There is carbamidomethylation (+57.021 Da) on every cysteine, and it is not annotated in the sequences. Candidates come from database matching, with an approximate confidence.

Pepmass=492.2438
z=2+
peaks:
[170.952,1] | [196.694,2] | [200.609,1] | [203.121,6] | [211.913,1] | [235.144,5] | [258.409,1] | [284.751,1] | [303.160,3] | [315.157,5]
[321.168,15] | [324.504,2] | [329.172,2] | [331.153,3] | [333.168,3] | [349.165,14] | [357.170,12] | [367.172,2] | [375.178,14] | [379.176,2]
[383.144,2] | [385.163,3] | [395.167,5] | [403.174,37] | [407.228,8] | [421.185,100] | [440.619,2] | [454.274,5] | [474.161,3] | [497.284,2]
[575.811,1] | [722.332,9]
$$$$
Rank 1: unknown
Precursor neutral mass: 982.473 Da

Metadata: Organism: Caenorhabditis elegans. The proteins were cleaved with trypsin. What were the spectra measured on? Q Exactive. Where isotope peaks gave a fragment's charge, it was converted to its singly charged m/z.